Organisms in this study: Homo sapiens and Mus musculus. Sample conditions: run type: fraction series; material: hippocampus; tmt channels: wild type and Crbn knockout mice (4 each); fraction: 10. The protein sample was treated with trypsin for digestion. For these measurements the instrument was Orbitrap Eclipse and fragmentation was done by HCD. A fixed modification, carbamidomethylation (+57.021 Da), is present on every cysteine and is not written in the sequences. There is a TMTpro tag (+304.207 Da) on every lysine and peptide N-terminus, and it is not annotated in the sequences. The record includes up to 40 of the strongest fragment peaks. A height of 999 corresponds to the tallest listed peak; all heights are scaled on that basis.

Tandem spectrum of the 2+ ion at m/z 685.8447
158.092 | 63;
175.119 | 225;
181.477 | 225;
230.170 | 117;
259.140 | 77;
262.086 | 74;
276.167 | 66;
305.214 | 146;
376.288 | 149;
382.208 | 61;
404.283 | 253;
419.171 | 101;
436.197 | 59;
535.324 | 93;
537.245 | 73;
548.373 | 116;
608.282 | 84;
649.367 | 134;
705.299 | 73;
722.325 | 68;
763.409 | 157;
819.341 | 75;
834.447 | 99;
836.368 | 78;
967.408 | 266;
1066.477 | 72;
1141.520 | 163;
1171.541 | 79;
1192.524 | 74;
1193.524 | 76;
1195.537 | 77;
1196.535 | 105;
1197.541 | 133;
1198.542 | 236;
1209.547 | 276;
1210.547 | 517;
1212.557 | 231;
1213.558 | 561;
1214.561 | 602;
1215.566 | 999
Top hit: VMNNATCTR [very strong]
Modifications: only the fixed ones | Elemental formula: C48[13C]7H96N16[15N]2O18S2 | Monoisotopic mass: 1369.6767 Da | Precursor error: -1.3 ppm | Share of listed intensity explained: 33% | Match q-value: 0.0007 | Protein: Fatty acid-binding protein 5 (Fabp5, Q05816) | Species: Mus musculus | Termini: one end was not made by the enzyme
Ion assignments: y8 at 967.408; b1 at 404.283; y1 at 175.119; b4 at 763.409; a1 at 376.288; cleaved tag at 305.214; b3 at 649.367; y3-NH3 at 419.171; b5 at 834.447; b2 at 535.324; y5 at 608.282; y7 at 836.368; y2-NH3 at 259.140; y7-NH3 at 819.341; y6-NH3 at 705.299; y4 at 537.245; y6 at 722.325; y2 at 276.167; y1-NH3 at 158.092; y3 at 436.197